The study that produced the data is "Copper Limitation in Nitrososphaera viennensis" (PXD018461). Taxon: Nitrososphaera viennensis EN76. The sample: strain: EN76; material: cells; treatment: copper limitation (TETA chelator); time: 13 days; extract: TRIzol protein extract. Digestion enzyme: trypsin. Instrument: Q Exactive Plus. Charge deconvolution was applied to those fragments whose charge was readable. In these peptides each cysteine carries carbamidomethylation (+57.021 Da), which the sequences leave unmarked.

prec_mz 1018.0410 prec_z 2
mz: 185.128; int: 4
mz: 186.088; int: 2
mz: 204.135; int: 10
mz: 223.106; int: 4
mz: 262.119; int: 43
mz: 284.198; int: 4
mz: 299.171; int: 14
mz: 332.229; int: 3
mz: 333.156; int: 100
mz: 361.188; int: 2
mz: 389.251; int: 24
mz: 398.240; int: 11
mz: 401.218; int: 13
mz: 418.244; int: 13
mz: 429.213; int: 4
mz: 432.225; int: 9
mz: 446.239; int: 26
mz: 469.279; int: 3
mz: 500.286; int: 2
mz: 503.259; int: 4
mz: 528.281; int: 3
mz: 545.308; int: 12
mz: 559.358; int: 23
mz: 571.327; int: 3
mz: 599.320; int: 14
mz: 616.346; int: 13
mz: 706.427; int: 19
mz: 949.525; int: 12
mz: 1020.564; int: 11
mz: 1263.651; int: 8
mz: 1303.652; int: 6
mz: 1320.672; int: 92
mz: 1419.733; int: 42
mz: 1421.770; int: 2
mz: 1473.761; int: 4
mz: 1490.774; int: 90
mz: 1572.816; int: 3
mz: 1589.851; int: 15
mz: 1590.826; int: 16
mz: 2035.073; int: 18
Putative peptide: FNALVAVGNEAGWFGIGKGK, probability 99%
Formula: C95H143N25O25
Precursor error: -0.6 ppm
Bonds covered: 14 of 19
Protein: Small ribosomal subunit protein uS5 (rps5p, A0A060HQ02)
Position in protein: 77-96
Species: Nitrososphaera viennensis
Measured neutral mass: 2034.067 Da
Ions assigned: 185.128 (int AL), 186.088 (int NA), 204.135 (y2), 262.119 (b2), 284.198 (int ALV), 299.171 (int NAL), 332.229 (y3), 333.156 (b3), 389.251 (y4), 398.240 (int NALV), 418.244 (a4), 429.213 (b4-NH3), 446.239 (b4), 528.281 (b5-NH3), 545.308 (b5), 559.358 (y6), 599.320 (b6-NH3), 616.346 (b6), 706.427 (y7), 949.525 (y9), 1020.564 (y10), 1263.651 (y12), 1303.652 (y13-NH3), 1320.672 (y13), 1419.733 (y14), 1473.761 (y15-NH3), 1490.774 (y15), 1572.816 (y16-NH3), 1589.851 (y16), 2035.073 (prec)